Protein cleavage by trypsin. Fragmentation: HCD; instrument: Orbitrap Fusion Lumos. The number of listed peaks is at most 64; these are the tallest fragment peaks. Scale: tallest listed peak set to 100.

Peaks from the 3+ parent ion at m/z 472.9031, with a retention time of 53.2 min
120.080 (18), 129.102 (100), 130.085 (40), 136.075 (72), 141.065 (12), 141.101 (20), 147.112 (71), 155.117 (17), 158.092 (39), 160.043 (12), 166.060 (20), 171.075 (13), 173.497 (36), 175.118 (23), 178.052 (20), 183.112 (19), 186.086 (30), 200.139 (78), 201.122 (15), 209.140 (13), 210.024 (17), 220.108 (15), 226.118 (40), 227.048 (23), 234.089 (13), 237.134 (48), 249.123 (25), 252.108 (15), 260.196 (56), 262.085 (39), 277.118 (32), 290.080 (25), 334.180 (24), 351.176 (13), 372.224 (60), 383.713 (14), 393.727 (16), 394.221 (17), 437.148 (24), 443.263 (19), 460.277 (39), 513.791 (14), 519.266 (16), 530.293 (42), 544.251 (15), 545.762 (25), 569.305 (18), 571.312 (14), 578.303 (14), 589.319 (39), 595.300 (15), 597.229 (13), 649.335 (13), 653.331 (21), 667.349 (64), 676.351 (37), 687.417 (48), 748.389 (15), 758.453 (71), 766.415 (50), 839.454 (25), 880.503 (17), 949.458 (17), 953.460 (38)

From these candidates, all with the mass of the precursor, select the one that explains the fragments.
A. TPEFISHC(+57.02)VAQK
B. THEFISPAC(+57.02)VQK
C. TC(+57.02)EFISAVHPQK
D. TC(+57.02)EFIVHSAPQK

It's D: TC(+57.02)EFIVHSAPQK.

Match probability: 99%
Ions assigned:
m/z 129.10: y1-H2O
m/z 147.11: y1
m/z 667.35: y6
m/z 372.22: y3
m/z 766.42: y7
m/z 530.29: y5
m/z 130.09: y1-NH3
m/z 262.09: b2
m/z 437.15: int(C(+57.02)EF)
m/z 334.18: y6^2
m/z 443.26: y4
m/z 569.31: y10-H2O^2
m/z 120.08: imm(F)
m/z 578.30: y10^2
m/z 513.79: y9^2
m/z 383.71: y7^2
m/z 649.34: y6-H2O
m/z 234.09: a2